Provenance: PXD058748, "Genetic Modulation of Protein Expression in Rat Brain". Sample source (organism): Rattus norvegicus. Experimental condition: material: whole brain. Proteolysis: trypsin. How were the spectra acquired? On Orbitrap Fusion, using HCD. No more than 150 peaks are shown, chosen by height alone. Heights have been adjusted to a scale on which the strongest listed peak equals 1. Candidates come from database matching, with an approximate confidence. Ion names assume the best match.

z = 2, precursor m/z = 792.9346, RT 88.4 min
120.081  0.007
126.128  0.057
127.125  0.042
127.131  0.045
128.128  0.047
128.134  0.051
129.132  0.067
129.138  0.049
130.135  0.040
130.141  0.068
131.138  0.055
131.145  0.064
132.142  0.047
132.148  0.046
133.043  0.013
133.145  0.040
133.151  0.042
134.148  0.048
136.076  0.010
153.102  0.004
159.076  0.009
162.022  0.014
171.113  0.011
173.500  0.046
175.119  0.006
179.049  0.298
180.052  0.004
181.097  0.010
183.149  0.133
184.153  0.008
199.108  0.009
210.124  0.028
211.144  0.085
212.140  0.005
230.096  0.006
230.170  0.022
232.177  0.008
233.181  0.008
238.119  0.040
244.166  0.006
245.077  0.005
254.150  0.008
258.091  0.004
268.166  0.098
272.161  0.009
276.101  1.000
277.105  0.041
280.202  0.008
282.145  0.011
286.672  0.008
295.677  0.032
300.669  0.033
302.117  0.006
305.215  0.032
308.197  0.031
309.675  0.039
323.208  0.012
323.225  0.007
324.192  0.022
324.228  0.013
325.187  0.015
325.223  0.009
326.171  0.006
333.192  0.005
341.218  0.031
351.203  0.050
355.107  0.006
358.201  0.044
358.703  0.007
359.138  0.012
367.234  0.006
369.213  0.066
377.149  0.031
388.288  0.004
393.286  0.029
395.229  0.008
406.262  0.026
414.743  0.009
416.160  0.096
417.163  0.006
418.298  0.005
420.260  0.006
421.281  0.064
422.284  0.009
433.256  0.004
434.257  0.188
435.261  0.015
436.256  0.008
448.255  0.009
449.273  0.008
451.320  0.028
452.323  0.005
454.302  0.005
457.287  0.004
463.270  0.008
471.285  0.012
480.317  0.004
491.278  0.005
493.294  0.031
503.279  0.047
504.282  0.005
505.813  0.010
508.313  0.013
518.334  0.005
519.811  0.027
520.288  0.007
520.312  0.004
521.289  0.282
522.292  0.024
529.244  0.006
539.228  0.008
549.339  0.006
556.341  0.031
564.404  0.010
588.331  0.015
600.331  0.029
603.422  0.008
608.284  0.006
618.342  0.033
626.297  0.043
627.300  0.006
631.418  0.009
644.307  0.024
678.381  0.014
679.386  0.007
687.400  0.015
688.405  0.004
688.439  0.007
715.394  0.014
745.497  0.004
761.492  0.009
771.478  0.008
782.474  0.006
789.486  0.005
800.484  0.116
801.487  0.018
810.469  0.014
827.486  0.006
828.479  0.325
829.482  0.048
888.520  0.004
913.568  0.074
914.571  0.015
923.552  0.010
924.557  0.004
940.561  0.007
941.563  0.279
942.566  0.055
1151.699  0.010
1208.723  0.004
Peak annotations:
  179.049 y1+ +C(+57.02)
  276.101 y2+ +P
  377.149 y3+ +T
  644.307 y6+ +PLG
  434.257 b1+ +(+304.21)-E
  521.289 b2+ +S
  618.342 b3+ +P
  715.394 b4+ +P
  828.479 b5+ +L
  941.563 b6+ +L
  1151.699 b8+ +PL
  1208.723 b9+ +G
  258.091 y2-H2O+
  359.138 y3-H2O+
  416.160 y4-H2O+
  529.244 y5-H2O+
  626.297 y6-H2O+
  503.279 b2-H2O+
  600.331 b3-H2O+
  810.469 b5-H2O+
  923.552 b6-H2O+
  406.262 a1+
  493.294 a2+
  687.400 a4+
  800.484 a5+
  913.568 a6+
  159.076 int. GT
  171.113 int. LG
  181.097 int. TP-H2O
  183.149 int. PL-CO
  199.108 int. TP
  211.144 int. PL
  254.150 int. LGT-H2O
  268.166 int. PLG
  272.161 int. LGT
  282.145 int. SPP
  308.197 int. PPL
  324.228 int. PLL
  369.213 int. PLGT
  395.229 int. SPPL
  421.281 int. PPLL
  518.334 int. PPLLP
  631.418 int. PPLLPL
  133.043 Imm-C(cam)
  305.215 intact tag
  126.128 reporter
  127.125 reporter
  127.131 reporter
  128.128 reporter
  128.134 reporter
  129.132 reporter
  129.138 reporter
  130.135 reporter
  130.141 reporter
  131.138 reporter
  131.145 reporter
  132.142 reporter
  132.148 reporter
  133.145 reporter
  133.151 reporter
  134.148 reporter
  180.052 y1+ iso1
  184.153 int. PL-CO iso1
  277.105 y2+ iso1
  417.163 y4-H2O+ iso1
  422.284 int. PPLL iso1
  435.261 b1+ iso1
  504.282 b2-H2O+ iso1
  522.292 b2+ iso1
  627.300 y6-H2O+ iso1
  688.405 a4+ iso1
  801.487 a5+ iso1
  829.482 b5+ iso1
  914.571 a6+ iso1
  924.557 b6-H2O+ iso1
  942.566 b6+ iso1
ID: (+304.21)-ESPPLLPLGTPC(+57.02)
Estimated confidence: secure
Modifications: a TMTpro tag on the N-terminus and carbamidomethylation on C12
Bond coverage: 10 of 11
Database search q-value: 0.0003
From protein: G-protein coupled receptor 37-like 1 (Gpr37l1, Q9QYC5)
Residues: 470-481
Order taken from the database: P7-L8